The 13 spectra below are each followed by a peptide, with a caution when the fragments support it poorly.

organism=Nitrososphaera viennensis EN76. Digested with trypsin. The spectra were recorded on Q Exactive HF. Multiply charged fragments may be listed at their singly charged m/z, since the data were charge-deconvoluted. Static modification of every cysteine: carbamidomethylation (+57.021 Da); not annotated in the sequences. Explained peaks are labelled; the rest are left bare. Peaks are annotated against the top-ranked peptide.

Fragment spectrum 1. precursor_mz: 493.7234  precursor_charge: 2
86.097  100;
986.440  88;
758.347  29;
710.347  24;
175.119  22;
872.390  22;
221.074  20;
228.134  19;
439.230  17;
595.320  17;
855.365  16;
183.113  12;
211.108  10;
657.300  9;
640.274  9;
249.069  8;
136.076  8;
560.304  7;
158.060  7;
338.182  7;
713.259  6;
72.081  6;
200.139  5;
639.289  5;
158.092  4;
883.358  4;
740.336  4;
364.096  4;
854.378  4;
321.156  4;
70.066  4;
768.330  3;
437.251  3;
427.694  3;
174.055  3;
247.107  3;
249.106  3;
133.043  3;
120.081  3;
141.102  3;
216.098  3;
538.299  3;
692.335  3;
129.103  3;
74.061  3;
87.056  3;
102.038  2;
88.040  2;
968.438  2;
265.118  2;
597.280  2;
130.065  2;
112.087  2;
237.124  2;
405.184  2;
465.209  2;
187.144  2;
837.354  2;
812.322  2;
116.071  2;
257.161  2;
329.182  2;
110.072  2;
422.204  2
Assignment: no reliable match

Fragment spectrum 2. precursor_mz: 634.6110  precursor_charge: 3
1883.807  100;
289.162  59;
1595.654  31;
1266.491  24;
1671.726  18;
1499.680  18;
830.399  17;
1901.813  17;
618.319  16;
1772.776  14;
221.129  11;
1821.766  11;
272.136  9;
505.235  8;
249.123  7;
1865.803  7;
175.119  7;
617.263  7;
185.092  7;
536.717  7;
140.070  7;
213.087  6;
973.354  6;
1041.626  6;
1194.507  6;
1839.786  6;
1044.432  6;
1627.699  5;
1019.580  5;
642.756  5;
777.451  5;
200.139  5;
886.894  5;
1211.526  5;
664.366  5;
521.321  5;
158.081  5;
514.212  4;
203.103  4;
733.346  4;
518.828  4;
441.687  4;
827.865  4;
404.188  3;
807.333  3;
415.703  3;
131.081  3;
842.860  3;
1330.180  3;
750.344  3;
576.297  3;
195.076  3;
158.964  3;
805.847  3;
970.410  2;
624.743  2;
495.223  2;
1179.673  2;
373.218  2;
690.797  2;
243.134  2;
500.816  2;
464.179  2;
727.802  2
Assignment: no confident match

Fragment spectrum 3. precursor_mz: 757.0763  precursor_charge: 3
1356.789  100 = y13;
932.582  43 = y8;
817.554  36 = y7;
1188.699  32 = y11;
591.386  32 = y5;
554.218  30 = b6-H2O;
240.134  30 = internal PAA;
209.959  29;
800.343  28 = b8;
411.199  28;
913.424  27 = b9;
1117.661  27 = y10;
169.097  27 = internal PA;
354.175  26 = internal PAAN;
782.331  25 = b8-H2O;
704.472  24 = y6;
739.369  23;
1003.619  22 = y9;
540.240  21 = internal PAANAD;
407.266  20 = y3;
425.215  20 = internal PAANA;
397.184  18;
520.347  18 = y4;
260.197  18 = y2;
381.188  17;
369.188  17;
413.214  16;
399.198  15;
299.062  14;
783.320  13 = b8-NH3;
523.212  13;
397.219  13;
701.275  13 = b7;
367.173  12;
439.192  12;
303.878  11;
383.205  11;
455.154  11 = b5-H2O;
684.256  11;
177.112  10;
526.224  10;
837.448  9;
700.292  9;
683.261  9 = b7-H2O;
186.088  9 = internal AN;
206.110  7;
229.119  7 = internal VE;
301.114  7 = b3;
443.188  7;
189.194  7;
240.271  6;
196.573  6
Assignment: ENGGN[+0.9840]VEVIPAANADILALFLK - uncertain or EN[+0.9840]GGNVEVIPAANADILALFLK - uncertain
Same sequence; the site is what is uncertain.

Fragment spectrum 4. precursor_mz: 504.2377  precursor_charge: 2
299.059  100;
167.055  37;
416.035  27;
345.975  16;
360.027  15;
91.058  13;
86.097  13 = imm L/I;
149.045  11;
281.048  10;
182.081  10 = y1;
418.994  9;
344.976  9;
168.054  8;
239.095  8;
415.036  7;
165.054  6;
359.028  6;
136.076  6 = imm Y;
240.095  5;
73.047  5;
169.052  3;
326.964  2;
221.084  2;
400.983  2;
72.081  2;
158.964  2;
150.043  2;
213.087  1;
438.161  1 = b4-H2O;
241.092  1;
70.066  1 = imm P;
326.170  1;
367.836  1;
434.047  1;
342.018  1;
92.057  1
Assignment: ENPDLSGIY - uncertain

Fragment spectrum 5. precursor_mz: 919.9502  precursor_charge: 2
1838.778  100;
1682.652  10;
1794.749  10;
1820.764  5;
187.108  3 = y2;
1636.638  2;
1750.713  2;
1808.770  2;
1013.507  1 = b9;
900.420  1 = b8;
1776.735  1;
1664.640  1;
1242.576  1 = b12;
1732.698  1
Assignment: SHGYDVQIIGGDPEIAPA - uncertain

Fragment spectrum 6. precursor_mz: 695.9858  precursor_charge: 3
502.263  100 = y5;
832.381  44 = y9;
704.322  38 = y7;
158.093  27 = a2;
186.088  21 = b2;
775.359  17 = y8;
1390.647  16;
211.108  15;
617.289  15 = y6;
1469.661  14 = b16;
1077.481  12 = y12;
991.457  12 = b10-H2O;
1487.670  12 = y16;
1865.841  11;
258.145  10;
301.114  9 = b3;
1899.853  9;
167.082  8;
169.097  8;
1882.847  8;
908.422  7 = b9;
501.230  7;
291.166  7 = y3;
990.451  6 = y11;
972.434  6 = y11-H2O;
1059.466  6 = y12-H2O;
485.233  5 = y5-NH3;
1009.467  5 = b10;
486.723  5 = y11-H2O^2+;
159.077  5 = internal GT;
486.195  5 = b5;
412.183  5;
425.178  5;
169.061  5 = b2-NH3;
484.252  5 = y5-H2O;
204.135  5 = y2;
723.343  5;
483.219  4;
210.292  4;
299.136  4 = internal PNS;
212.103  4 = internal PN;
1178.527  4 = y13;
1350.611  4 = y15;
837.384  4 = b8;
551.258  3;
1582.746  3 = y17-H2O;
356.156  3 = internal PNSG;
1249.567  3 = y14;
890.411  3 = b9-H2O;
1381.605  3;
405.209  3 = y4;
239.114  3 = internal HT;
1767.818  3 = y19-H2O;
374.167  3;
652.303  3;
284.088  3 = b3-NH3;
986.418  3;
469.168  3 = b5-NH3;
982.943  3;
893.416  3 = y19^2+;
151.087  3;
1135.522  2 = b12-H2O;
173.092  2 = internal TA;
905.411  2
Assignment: NADNAIHTATSGTGASDPNSGK - secure

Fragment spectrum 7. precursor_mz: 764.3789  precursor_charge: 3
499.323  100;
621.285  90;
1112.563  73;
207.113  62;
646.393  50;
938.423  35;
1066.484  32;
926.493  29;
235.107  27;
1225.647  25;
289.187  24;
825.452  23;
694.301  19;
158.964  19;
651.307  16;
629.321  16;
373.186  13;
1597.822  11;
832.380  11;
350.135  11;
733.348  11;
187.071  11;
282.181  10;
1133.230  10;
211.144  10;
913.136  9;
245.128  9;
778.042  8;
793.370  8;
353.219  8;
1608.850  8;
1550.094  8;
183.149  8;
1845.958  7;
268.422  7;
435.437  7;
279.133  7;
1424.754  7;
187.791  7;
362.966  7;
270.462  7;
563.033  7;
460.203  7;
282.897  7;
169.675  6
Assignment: no reliable match

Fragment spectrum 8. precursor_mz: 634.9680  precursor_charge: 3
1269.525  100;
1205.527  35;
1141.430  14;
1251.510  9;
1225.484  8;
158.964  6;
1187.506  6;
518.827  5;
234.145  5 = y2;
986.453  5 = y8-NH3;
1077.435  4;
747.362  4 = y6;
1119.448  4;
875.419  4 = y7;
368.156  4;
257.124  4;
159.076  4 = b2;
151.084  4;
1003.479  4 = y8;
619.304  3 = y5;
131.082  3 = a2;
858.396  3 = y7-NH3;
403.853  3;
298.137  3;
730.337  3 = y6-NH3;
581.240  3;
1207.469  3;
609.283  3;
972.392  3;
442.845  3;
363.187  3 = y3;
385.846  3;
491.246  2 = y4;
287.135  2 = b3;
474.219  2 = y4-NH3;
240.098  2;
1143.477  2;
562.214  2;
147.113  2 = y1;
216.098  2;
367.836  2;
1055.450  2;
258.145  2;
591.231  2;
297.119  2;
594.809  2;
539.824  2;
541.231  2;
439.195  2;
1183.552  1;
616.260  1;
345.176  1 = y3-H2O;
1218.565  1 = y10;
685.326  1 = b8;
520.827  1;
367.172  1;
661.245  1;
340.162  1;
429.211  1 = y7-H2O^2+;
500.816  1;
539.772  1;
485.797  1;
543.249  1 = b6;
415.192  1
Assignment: SAQGQAAASQQQQQQESK - secure

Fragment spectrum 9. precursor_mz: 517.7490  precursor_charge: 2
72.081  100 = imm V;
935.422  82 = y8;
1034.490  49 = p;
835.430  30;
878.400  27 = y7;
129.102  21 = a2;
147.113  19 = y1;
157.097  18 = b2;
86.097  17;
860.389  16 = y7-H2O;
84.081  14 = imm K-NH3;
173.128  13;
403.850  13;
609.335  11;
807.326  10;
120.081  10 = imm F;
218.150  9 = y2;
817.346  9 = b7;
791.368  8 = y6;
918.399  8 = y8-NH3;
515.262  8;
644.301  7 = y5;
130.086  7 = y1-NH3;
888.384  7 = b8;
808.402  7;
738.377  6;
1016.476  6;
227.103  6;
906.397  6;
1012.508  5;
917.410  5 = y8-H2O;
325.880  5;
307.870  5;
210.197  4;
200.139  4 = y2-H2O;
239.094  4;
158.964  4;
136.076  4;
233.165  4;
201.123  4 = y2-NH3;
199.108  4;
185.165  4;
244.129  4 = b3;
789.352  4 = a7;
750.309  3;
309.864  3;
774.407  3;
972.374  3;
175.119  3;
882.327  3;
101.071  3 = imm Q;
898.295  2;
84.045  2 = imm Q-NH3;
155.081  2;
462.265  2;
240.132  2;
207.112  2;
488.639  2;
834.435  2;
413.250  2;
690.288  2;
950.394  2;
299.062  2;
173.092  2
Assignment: VGSFEFQAK + a sodium ion in place of a proton (+21.982 Da) (site open) - probable

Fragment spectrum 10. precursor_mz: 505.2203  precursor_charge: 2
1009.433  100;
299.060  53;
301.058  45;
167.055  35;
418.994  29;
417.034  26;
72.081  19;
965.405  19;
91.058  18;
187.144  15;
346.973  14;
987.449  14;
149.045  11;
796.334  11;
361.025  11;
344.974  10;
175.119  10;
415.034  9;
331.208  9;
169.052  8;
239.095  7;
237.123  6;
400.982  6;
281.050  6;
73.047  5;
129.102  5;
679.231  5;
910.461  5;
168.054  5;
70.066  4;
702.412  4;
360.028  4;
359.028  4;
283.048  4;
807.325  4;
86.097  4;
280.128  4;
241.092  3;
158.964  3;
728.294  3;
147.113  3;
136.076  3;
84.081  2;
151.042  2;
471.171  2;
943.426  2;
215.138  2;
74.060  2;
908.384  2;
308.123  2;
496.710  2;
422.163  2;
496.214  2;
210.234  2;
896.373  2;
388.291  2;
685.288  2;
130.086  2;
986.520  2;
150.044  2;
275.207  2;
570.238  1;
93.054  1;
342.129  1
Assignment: no confident match

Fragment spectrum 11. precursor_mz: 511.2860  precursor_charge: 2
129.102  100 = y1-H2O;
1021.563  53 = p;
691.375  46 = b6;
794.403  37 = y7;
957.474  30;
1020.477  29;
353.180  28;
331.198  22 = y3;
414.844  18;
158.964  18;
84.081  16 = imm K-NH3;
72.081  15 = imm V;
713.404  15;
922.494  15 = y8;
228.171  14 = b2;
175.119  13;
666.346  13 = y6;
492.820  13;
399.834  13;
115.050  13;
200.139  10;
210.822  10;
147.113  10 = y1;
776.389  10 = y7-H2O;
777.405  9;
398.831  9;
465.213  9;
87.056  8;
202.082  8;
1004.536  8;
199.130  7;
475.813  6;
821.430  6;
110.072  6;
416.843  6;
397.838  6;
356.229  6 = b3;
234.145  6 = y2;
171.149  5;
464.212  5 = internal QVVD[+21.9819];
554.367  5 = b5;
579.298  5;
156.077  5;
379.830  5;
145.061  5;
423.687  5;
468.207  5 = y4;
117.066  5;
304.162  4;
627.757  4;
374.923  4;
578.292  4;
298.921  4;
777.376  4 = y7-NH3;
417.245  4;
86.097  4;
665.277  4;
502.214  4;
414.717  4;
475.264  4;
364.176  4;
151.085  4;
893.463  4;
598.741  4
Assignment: VKQVVDPSK with a sodium ion in place of a proton (+21.982 Da) (unlocalised) - probable

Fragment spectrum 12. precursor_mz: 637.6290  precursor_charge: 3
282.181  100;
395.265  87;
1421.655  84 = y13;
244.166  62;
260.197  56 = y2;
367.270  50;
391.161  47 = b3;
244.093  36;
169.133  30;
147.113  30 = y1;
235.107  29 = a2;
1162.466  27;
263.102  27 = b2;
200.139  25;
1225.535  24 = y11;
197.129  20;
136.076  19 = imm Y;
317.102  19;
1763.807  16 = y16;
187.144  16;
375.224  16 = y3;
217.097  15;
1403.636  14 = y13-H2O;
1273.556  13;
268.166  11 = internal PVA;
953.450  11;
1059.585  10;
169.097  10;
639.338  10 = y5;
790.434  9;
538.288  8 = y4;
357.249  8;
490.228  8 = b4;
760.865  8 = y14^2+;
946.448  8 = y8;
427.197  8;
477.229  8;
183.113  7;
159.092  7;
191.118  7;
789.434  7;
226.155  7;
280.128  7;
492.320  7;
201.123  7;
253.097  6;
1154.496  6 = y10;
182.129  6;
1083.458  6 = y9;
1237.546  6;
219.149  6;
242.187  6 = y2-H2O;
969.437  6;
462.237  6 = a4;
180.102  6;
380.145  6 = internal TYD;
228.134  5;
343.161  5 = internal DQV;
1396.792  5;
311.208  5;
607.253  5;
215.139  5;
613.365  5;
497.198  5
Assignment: FDQVPVAADGSYTYDLK plus a sodium ion in place of a proton (+21.982 Da), site not determined - probable

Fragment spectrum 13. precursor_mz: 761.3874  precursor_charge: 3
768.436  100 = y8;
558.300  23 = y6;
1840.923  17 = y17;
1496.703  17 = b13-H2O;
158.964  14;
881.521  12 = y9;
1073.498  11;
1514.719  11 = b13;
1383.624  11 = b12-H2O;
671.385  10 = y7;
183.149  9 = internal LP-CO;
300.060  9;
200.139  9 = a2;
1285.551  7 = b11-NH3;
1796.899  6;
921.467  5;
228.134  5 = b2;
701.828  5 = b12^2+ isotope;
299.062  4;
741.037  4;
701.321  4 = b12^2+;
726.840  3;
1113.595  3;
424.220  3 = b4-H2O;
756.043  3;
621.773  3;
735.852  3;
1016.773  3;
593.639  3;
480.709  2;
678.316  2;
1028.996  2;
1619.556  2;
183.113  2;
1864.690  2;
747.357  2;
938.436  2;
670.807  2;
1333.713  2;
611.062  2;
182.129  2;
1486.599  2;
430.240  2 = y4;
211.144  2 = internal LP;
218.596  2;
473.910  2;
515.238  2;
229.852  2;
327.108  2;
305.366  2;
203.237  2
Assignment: QVVDPSKDFTFVLPIGASAPR + a calcium ion in place of two protons (+37.947 Da) (site open) - uncertain